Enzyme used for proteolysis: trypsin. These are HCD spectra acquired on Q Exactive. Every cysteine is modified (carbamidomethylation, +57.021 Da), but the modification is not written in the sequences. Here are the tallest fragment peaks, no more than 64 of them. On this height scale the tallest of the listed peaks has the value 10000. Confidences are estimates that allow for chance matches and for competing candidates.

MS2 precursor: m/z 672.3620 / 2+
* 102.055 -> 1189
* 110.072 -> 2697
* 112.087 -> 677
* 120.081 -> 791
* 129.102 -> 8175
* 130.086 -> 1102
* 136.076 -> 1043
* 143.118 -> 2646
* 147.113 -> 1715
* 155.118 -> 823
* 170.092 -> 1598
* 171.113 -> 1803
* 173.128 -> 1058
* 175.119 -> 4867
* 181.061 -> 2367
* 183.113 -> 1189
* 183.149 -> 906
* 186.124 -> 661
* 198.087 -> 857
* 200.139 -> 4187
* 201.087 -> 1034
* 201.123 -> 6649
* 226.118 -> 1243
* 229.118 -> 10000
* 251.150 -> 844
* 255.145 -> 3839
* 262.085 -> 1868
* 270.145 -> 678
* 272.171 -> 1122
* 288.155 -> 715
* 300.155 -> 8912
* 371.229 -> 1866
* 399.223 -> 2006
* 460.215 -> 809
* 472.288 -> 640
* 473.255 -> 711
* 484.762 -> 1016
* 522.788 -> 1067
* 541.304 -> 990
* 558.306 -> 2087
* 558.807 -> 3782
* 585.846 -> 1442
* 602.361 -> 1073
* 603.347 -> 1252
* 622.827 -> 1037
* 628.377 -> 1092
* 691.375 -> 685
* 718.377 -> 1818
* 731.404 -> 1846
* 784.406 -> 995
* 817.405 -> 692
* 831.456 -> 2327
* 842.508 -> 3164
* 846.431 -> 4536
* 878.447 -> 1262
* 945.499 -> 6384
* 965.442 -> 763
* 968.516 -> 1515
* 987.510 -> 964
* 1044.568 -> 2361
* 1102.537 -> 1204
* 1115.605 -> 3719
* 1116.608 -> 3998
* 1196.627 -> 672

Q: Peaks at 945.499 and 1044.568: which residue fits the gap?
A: The distance between the peaks is 99.069, which fits the residue mass of valine (V), 99.068.

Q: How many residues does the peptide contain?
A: 12 amino acid residues.

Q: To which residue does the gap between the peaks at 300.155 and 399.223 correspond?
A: Between the peaks lies a gap of 99.068, matching valine (V), for which the residue mass is 99.068.

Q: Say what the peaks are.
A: y1 +K 147.113; y5 602.361; y6 +E 731.404; y7 +D 846.431; y8 +V 945.499; y8 2+ 473.255; y9 +V 1044.568; y9 2+ 522.788; y10 +A 1115.605; y10 2+ 558.306; y11 2+ +Q[+0.9840] 622.827; b2 +VQ[+0.9840] 229.118; b3 +A 300.155; b4 +V 399.223; y1-H2O 129.102; y1-NH3 130.086; a2 201.123; a4 371.229; internal-AV-CO 143.118; internal-AV 171.113; internal-Q[+0.9840]A 201.087; E immonium 102.055; R-NH3 immonium 112.087; y10 iso1 1116.608

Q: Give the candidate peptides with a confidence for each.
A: VQ[+0.9840]AVVDELRGEK, probability 0.99

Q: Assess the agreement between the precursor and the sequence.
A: Referenced to the computed m/z of 672.3619, the error is +0.2 ppm.

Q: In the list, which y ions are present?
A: y1, y5, y6, y7, y8, y9, y10 and y11.

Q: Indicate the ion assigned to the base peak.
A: The identity of the m/z 229.118 peak is b2: the first 2 residues (VQ), charge 1+.